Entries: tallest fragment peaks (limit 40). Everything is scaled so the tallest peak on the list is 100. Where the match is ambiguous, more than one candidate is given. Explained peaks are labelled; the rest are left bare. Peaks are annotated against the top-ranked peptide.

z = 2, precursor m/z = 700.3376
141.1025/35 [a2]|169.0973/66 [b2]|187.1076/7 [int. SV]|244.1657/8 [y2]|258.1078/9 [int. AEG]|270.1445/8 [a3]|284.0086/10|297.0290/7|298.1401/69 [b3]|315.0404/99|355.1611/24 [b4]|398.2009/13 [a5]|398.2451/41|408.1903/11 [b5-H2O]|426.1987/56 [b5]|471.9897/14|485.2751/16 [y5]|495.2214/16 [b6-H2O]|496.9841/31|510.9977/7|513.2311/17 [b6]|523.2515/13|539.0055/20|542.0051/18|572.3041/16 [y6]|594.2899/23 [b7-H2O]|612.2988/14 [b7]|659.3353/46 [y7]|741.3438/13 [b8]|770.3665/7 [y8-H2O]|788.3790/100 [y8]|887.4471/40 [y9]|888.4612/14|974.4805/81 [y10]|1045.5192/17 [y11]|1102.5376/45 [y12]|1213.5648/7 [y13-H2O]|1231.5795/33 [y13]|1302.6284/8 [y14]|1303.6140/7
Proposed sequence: PAEGASVESSSPGPK (prob. 99%)
Formula: C58H94N16O24
Theoretical neutral mass: 1398.6627 Da
Precursor mass error: -1.5 ppm
Bond coverage: 11 of 14
Protein's organism: Homo sapiens
Order not fixed by the main ion series: S11-G13, P14-K15

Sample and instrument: Derived from Homo sapiens. Fragmentation mode: HCD.